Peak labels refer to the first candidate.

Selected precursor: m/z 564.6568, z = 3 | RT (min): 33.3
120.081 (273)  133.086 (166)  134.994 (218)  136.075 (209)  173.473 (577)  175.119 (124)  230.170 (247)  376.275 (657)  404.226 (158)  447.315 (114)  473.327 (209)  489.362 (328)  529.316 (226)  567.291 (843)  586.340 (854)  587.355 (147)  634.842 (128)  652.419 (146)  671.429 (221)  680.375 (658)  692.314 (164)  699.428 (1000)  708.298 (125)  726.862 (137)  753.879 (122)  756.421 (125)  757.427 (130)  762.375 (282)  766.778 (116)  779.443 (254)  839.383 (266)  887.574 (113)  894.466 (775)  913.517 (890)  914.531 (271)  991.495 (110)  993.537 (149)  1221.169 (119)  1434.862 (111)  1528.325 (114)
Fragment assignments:
  175.12 y1
  404.23 y3
  567.29 y4
  680.38 y5
  779.44 y6
  894.47 y7
  993.54 y8
  529.32 b3
  586.34 b4
  699.43 b5
  913.52 b7
  671.43 a5
  136.08 Imm-Y
  230.17 cleaved tag
Leading candidate: (tmt)-EVAGLVDVLYQTR
Conf.: almost certain, 99%
Mods: a TMT 6/10/11-plex tag on the N-terminus
Chemical formula: C73[13C]4H127N18[15N]O23
Mass error: +1.7 ppm
Protein: aspartate carbamoyltransferase (CHLRE_02g079700v5, A0A2K3E0J4)
Neutral mass: 1690.949 Da

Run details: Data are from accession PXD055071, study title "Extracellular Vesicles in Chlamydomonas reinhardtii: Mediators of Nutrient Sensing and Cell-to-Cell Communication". Species of origin: Chlamydomonas reinhardtii. Sample conditions: material: extracellular vesicles from culture medium. Enzyme used for proteolysis: trypsin. MS instrument: Orbitrap Fusion | fragmentation: HCD.